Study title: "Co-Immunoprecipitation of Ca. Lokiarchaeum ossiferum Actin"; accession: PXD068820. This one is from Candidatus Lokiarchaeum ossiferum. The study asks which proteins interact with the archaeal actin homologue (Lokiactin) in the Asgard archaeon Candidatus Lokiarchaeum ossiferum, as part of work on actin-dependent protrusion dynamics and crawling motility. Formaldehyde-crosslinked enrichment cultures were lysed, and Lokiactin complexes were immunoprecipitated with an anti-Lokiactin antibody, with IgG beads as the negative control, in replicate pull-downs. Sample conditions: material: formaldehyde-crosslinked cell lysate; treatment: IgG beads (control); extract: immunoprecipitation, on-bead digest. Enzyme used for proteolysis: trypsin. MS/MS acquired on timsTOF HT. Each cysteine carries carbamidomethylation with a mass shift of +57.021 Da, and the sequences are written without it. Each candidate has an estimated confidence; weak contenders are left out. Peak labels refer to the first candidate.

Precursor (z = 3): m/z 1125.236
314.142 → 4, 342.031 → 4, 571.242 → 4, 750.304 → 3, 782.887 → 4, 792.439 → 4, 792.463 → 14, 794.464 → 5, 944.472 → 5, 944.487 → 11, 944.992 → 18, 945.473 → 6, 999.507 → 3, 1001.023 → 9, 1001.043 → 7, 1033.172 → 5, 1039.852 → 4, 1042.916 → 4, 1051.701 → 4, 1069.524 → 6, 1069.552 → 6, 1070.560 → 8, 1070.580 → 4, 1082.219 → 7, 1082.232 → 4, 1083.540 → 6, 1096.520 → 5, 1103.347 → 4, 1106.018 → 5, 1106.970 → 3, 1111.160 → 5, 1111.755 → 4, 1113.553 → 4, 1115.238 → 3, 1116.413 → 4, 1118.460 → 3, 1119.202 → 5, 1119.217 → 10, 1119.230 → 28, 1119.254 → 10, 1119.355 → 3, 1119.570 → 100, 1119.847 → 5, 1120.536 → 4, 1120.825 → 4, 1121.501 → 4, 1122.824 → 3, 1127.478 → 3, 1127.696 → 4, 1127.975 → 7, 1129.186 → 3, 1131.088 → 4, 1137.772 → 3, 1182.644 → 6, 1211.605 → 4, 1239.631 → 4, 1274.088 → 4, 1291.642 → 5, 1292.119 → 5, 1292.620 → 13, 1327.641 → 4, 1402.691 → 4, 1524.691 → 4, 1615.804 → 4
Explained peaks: 571.242: b(5), 792.463: y(7), 944.487: y(16)(2+), 944.992: y(16)(2+) 13C, 1001.023: y(17)(2+), 1069.552: y(18)(2+), 1082.219: y(27)(3+), 1119.230: parent-H2O(3+), 1119.570: parent-NH3(3+), 1182.644: y(20)(2+), 1291.642: b(21)(2+)
Putative peptide: EQQNAFYEILHLPNLNEEQRN(deam)GFIQSLK
How sure: 0.45
Also possible: something unlisted (confidence 0.55)
Neutral mass: 3372.686 Da